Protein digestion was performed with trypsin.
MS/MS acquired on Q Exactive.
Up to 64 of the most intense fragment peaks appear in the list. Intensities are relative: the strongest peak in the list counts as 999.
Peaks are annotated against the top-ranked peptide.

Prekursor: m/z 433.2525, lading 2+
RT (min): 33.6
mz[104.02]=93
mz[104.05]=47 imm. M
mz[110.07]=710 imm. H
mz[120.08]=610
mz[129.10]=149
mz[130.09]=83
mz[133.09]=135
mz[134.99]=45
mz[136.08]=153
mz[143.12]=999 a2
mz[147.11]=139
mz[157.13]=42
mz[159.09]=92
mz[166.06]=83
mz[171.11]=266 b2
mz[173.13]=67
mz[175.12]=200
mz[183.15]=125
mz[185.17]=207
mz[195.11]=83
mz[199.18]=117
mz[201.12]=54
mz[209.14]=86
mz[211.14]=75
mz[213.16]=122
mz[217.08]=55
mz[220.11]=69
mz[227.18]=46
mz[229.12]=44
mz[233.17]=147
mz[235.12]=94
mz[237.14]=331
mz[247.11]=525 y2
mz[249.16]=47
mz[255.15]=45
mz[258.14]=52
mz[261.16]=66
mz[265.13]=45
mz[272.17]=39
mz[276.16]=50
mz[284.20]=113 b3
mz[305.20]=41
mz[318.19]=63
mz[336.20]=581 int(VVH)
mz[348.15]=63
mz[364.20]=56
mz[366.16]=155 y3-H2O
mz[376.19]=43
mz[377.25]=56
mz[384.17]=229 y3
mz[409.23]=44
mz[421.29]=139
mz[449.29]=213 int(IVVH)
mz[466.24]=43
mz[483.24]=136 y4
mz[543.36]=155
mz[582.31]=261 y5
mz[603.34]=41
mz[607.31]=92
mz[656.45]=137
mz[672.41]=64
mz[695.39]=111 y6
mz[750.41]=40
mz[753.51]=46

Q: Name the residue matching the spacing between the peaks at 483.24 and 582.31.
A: The two peaks differ by 99.07; this matches valine (V), residue mass 99.07.

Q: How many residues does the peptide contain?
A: Length: 8 residues.

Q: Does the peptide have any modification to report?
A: The answer is no.

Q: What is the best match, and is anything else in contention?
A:
* GLIVVHPM - 98%

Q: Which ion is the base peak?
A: The peak at m/z 143.12 is the ion a2, which here means the first 2 residues (GL), charge 1+, minus CO.